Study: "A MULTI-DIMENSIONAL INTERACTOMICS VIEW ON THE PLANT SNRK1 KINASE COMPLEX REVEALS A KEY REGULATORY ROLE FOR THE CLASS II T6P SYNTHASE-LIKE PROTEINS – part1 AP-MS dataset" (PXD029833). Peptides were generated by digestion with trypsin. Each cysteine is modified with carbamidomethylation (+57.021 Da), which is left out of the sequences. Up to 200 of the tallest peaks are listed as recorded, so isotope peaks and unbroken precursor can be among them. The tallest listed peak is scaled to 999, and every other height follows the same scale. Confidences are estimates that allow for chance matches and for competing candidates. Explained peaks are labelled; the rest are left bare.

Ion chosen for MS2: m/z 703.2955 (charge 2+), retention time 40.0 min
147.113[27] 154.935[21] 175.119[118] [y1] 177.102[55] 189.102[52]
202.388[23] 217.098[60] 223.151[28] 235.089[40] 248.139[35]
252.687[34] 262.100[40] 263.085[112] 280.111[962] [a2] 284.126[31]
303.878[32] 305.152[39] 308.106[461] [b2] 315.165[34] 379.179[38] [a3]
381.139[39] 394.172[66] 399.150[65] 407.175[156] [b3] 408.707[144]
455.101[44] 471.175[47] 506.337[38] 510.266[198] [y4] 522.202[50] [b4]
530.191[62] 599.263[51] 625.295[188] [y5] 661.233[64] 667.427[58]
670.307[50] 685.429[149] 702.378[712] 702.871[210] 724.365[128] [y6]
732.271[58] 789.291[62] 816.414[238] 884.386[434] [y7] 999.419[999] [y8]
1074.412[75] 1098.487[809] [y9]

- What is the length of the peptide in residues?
  11 residues long.

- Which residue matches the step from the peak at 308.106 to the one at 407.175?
  It works out to 99.069, which fits valine (V) (residue mass 99.068).

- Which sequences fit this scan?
  CFVDCVDSFTR
Confidence: very strong

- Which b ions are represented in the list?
  b2, b3 and b4.